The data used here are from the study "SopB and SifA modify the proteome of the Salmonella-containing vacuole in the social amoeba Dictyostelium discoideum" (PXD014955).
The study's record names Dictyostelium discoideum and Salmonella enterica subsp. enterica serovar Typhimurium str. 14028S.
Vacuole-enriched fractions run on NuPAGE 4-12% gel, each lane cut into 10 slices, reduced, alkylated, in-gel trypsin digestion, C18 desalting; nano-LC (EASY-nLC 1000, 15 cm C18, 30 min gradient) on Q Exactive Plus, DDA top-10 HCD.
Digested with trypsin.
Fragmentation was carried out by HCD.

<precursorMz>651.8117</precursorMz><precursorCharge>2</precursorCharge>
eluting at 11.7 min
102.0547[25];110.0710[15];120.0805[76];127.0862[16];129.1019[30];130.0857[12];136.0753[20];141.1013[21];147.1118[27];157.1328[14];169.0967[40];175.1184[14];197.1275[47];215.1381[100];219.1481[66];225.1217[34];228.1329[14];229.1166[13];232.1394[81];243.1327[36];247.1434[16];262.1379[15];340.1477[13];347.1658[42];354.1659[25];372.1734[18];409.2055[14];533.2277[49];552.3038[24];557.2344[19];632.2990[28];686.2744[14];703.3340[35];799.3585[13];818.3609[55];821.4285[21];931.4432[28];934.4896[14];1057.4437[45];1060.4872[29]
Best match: EIEIDAVADN[Deamidated]GR (99%)
PTMs: deamidation on N10; Molecular formula: C53H87N15O23; Calculated monoisotopic mass: 1301.6099 Da; Bond coverage: 9 of 11; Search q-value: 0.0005; Protein match: Multifunctional protein pyr1-3 (pyr1-3, P20054); Taxon: Dictyostelium discoideum; Residues the ladder does not order: E1-I2, A8-D9
Peaks accounted for:
102.0547[25] = a1+;110.0710[15] = ?;120.0805[76] = ?;127.0862[16] = ?;129.1019[30] = ?;130.0857[12] = ?;136.0753[20] = ?;141.1013[21] = ?;147.1118[27] = ?;157.1328[14] = ?;169.0967[40] = ?;175.1184[14] = y1+;197.1275[47] = ?;215.1381[100] = a2+;219.1481[66] = ?;225.1217[34] = b2-H2O+;228.1329[14] = ?;229.1166[13] = internal ID;232.1394[81] = y2+;243.1327[36] = b2+;247.1434[16] = ?;262.1379[15] = ?;340.1477[13] = ?;347.1658[42] = y3+;354.1659[25] = b3-H2O+;372.1734[18] = b3+;409.2055[14] = ?;533.2277[49] = y5+;552.3038[24] = ?;557.2344[19] = ?;632.2990[28] = y6+;686.2744[14] = ?;703.3340[35] = y7+;799.3585[13] = ?;818.3609[55] = y8+;821.4285[21] = ?;931.4432[28] = y9+;934.4896[14] = ?;1057.4437[45] = ?;1060.4872[29] = y10+